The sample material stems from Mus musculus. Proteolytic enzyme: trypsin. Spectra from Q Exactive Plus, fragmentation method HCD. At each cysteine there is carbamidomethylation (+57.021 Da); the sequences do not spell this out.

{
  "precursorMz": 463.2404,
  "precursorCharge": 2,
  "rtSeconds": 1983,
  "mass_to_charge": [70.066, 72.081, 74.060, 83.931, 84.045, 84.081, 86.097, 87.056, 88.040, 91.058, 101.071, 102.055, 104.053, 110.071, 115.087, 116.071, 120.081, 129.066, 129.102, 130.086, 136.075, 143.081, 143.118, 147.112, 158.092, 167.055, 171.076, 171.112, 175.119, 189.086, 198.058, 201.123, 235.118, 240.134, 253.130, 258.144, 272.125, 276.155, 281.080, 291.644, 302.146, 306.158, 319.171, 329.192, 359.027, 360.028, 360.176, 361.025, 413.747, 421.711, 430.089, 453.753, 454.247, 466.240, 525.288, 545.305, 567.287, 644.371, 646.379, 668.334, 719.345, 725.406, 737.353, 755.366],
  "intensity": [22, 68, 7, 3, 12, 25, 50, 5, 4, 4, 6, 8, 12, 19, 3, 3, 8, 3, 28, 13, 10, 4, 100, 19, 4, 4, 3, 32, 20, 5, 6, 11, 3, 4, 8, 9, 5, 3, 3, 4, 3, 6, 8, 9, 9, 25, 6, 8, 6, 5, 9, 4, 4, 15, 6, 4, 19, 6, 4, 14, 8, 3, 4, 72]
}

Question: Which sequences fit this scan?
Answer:
1) AVSTTFGSR (prob. 99%)

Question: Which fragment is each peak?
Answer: 72.081 [immonium V], 74.060 [immonium T], 120.081 [immonium F], 143.118 [a2], 158.092 [y1-17], 171.076 [internal ST-18], 171.112 [b2], 175.119 [y1], 189.086 [internal ST], 240.134 [b3-18], 258.144 [b3], 302.146 [y3-17], 319.171 [y3], 466.240 [y4], 567.287 [y5], 668.334 [y6], 737.353 [y7-18], 755.366 [y7]